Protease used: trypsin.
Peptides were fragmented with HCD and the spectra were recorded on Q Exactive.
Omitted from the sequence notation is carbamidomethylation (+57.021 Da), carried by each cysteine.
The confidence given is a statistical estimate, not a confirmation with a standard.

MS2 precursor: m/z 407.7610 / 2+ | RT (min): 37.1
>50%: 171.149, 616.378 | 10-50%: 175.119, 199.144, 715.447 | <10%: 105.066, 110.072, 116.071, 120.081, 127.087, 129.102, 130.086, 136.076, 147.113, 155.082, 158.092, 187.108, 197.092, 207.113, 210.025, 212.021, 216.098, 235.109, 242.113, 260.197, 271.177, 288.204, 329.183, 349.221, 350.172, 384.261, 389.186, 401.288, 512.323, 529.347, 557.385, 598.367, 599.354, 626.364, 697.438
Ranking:
- VVSQLLR [98%]
Molecular formula: C36H67N11O10; Matched intensity: 81%; Backbone bonds with an ion: 6 of 6; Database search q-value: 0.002; Neutral mass: 813.507 Da; Order taken from the database: none
Peak identities: 175.119 y1, 288.204 y2, 401.288 y3, 529.347 y4, 616.378 y5, 715.447 y6, 199.144 b2, 158.092 y1-NH3, 271.177 y2-NH3, 384.261 y3-NH3, 512.323 y4-NH3, 598.367 y5-H2O, 599.354 y5-NH3, 697.438 y6-H2O, 349.221 y6-H2O++, 171.149 a2, 187.108 internal VS, 216.098 internal SQ, 329.183 internal SQL